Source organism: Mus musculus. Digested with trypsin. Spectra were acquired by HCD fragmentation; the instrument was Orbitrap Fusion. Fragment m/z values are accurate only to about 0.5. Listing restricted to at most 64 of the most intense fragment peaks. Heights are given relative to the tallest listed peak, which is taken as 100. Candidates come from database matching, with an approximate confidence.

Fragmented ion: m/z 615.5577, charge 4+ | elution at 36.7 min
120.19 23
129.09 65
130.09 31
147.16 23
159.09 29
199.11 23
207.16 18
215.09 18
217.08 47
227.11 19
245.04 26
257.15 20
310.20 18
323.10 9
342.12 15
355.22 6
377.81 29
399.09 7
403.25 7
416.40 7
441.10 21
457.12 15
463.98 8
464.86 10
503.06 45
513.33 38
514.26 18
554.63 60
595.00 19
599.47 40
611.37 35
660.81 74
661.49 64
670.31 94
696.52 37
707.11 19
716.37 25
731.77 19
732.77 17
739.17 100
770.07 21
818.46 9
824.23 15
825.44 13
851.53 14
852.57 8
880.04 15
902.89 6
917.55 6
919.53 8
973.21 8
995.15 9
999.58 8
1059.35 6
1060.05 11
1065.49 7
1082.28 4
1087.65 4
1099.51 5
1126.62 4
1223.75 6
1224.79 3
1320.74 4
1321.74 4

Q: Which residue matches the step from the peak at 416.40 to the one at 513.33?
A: With a residue mass of 97.05, proline (P) matches the gap of 96.93.

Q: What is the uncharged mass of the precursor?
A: That works out to 2458.202 Da: (m/z − 1.00728) × 4.

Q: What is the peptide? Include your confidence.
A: {"DEPEDDGYFAPPKEDIKPLKR": "firm, 99%"}

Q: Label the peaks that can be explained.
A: 120.19 -> Imm-F, 217.08 -> a2, 227.11 -> b2-H2O, 245.04 -> b2, 257.15 -> y4++, 342.12 -> b3, 377.81 -> y6++, 416.40 -> y3, 441.10 -> y11+++, 464.86 -> y12+++, 513.33 -> y4, 611.37 -> prec-H2O++++, 660.81 -> y11++, 696.52 -> y12++, 707.11 -> y18+++, 731.77 -> b13++, 739.17 -> y19+++, 770.07 -> y13++, 851.53 -> y14++ or y7-H2O, 880.04 -> y15++, 995.15 -> y17++, 1059.35 -> y18++, 1126.62 -> y9, 1223.75 -> y10, 1224.79 -> y10 13C, 1320.74 -> y11

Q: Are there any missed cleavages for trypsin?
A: It contains 2, located after K13 and K20.

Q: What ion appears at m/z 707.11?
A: The ion observed at m/z 707.11 is y18+++. It represents the last 18 residues (EDDGYFAPPKEDIKPLKR), charge 3+.

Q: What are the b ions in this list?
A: b2, b3 and b13.